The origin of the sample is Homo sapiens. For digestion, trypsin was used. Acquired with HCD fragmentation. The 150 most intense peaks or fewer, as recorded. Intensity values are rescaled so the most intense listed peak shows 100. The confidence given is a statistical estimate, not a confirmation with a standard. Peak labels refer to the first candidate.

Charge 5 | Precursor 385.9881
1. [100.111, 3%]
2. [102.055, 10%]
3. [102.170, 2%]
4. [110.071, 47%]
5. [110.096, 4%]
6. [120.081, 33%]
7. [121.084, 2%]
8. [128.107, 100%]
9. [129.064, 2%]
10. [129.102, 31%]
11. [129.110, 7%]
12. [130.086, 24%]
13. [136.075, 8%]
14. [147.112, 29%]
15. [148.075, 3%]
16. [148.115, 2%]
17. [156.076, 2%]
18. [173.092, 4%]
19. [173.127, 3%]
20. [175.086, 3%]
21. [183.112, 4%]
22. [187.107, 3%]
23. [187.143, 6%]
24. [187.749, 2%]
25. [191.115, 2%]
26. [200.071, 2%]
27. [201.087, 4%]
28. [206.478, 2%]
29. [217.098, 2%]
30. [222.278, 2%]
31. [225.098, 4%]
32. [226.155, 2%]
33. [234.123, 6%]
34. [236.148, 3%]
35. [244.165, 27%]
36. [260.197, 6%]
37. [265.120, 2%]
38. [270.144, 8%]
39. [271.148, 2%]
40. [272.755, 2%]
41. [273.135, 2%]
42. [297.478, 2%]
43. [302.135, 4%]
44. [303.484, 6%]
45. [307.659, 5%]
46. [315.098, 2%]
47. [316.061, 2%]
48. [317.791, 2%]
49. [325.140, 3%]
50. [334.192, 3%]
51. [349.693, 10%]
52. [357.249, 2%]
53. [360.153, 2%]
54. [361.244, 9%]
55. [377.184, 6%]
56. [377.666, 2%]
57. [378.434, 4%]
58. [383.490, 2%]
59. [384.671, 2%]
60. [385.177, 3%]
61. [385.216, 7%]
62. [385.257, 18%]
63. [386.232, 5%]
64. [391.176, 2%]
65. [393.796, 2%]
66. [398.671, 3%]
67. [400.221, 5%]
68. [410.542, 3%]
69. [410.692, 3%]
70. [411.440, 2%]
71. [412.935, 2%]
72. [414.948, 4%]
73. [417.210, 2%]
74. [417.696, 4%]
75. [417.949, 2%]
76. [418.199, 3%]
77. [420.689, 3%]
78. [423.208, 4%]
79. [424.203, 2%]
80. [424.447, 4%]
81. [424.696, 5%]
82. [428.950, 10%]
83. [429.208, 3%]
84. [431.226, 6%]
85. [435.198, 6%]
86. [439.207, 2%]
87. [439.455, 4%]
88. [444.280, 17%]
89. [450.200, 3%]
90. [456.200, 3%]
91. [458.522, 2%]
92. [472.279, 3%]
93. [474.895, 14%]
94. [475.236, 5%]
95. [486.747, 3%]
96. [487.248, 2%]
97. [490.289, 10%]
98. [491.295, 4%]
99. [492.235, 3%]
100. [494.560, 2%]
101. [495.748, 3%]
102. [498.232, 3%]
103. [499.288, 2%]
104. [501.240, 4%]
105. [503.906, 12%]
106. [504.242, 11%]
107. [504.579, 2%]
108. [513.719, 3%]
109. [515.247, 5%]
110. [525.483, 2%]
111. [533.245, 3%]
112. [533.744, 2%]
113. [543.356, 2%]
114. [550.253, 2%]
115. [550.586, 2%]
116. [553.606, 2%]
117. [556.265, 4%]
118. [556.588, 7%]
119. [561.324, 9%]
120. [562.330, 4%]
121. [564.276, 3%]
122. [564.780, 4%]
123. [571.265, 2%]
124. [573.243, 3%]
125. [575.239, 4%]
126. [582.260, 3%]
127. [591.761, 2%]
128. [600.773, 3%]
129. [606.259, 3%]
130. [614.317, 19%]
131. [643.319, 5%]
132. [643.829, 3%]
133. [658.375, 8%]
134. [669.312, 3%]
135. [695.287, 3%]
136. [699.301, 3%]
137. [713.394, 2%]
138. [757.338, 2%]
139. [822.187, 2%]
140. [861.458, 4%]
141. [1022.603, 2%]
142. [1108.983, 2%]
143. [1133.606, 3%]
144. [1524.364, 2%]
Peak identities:
147.112 y1
260.197 y2
361.244 y3
490.289 y4
561.324 y5
349.693 y6^2
431.226 y7^2
495.748 y8^2
564.276 y9^2
429.208 y11^3
474.895 y12^3
503.906 y13^3
270.144 b2
417.210 b3
533.245 b9^2
129.102 y1-H2O
130.086 y1-NH3
472.279 y4-H2O
486.747 y8-H2O^2
606.259 b10-NH3^2
128.107 a1
173.092 internal AE-CO
201.087 internal AE
225.098 internal SH
302.135 internal AET
102.055 imm E
110.071 imm H
120.081 imm F
136.075 imm Y
121.084 imm F iso1
129.110 a1 iso1
148.115 y1 iso1
271.148 b2 iso1
487.248 y8-H2O^2 iso1
491.295 y4 iso1
504.242 y13^3 iso1
504.579 y13^3 iso2
533.744 b9^2 iso1
562.330 y5 iso1
Peptide matches: {"(+42.01)-LNFSHGTHEYHAETIK": 0.99}
Elemental formula: C86H124N24O27; Bonds covered: 13 of 15; Source protein: Pyruvate kinase PKM (PKM, P14618); Organism: Homo sapiens; Precursor neutral mass: 1924.904 Da